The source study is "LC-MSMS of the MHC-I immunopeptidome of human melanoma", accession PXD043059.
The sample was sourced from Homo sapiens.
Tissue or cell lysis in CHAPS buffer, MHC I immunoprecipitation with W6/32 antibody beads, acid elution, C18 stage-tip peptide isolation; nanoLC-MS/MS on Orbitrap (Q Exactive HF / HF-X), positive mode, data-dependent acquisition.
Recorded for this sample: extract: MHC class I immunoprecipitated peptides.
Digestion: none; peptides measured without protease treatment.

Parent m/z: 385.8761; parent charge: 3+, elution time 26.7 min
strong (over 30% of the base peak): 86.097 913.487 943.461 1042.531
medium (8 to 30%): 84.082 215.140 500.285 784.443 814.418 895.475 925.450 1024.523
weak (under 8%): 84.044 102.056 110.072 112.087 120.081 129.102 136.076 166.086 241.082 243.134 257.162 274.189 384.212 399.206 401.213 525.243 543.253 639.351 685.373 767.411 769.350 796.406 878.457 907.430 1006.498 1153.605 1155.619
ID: LEEQRPERV
Probability: 99%
Other contenders: none found
Modifications: none
Bonds covered: 5 of 8
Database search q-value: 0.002
Precursor neutral mass: 1154.606 Da
Matched peaks:
mz,ion
84.044,immonium E-H2O
86.097,immonium L/I
102.056,immonium E
112.087,immonium R-NH3
215.140,a2
243.134,b2
257.162,y2-NH3
274.189,y2
384.212,y6-NH3++
500.285,y4
543.253,int EEQR
767.411,y6-NH3
784.443,y6
895.475,y7-H2O
913.487,y7
1024.523,y8-H2O
1042.531,y8
1155.619,precursor